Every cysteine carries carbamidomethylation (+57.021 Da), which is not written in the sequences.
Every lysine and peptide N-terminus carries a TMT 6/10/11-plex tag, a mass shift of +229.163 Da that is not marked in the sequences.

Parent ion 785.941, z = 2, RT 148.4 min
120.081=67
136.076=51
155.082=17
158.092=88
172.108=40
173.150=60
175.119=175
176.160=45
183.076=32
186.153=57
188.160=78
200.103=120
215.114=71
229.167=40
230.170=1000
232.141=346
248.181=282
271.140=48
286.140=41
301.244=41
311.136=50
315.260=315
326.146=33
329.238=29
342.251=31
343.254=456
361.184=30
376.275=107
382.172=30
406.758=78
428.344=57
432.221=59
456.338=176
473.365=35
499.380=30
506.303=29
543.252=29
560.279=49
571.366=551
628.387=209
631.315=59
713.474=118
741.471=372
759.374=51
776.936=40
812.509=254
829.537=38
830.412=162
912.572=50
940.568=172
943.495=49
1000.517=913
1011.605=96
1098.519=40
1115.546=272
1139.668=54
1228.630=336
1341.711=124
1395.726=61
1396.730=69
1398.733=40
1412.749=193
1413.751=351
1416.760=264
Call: LLDGLAQAQAEGR
Estimated confidence: 99%
Mods: only the fixed ones | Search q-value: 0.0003 | Protein match: 1-phosphatidylinositol 4,5-bisphosphate phosphodiesterase beta-3 (PLCB3, Q01970) | Organism: Homo sapiens | Precursor neutral mass: 1569.867 Da | Order not fixed by the main ion series: none
Annotation:
tag ion: 230.170
y10: 1000.517
b3: 571.366
b1: 343.254
b5: 741.471
y2: 232.141
y12: 1228.630
a1: 315.260
y11: 1115.546
b6: 812.509
b4: 628.387
b2: 456.338
y1: 175.119
b7: 940.568
y8: 830.412
int. AQ: 200.103
a5: 713.474
b8: 1011.605
y1-NH3: 158.092
y2-NH3: 215.114
y4: 432.221
y6: 631.315
a2: 428.344
b9: 1139.668
y7: 759.374
a7: 912.572
y5: 560.279
y9: 943.495
int. AQA: 271.140
int. LDG: 286.140
int. AQ-CO: 172.108
y11-NH3: 1098.519
p-H2O++: 776.936
y3: 361.184
y5-NH3: 543.252

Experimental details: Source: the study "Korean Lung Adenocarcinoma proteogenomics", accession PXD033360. Derived from Homo sapiens. Sample conditions: material: lung tissue; clinical group: never-smoker lung adenocarcinoma without EGFR or ALK alteration; extract: tryptic peptides, high-pH reversed-phase fraction, global proteome; fraction: 23. Digestion: trypsin. Precursors were fragmented using HCD; instrument: Q Exactive.